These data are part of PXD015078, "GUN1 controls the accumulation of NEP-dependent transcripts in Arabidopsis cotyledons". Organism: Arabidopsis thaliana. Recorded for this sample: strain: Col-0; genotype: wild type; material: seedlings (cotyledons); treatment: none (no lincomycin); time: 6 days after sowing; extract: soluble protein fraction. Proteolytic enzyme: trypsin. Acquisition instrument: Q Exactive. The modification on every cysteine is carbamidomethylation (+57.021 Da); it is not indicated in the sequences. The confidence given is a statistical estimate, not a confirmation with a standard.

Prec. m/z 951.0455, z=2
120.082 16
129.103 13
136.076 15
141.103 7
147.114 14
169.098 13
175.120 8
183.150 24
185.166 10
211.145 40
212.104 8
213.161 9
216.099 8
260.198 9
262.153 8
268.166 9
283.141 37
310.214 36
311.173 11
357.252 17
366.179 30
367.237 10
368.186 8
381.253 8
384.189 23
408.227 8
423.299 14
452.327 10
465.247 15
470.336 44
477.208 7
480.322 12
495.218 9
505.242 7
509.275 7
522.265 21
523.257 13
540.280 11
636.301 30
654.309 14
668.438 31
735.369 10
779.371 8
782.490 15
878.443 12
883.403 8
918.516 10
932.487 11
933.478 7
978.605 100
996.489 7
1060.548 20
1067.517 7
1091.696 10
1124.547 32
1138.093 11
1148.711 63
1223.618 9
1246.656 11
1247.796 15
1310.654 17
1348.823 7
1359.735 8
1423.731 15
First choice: [Acetyl]-VEPANTVGLPVNPTPLLK
Estimated probability: 99%
Mods: acetylation on the N-terminus | Intensity explained: 52% | Backbone bonds with an ion: 11 of 17 | Protein's organism: Arabidopsis thaliana | Neutral mass: 1900.076 Da
Assignments:
120.082 16 ?
129.103 13 y(1)-H2O
136.076 15 ?
141.103 7 ?
147.114 14 y(1)
169.098 13 ?
175.120 8 ?
183.150 24 ?
185.166 10 ?
211.145 40 ?
212.104 8 ?
213.161 9 ?
216.099 8 ?
260.198 9 y(2)
262.153 8 ?
268.166 9 int GLP
283.141 37 int PAN
310.214 36 int LPV
311.173 11 int PVN
357.252 17 ?
366.179 30 ?
367.237 10 int VGLP
368.186 8 b(3)
381.253 8 ?
384.189 23 int PANT
408.227 8 int PVNP
423.299 14 ?
452.327 10 y(4)-H2O
465.247 15 ?
470.336 44 y(4)
477.208 7 ?
480.322 12 ?
495.218 9 ?
505.242 7 ?
509.275 7 int PVNPT
522.265 21 ?
523.257 13 ?
540.280 11 int PANTVG
636.301 30 b(6)-H2O
654.309 14 b(6)
668.438 31 y(6)
735.369 10 b(7)-H2O
779.371 8 ?
782.490 15 y(7)
878.443 12 ?
883.403 8 ?
918.516 10 ?
932.487 11 ?
933.478 7 ?
978.605 100 y(9)
996.489 7 ?
1060.548 20 ?
1067.517 7 ?
1091.696 10 y(10)
1124.547 32 ?
1138.093 11 ?
1148.711 63 y(11)
1223.618 9 ?
1246.656 11 ?
1247.796 15 y(12)
1310.654 17 ?
1348.823 7 y(13)
1359.735 8 ?
1423.731 15 ?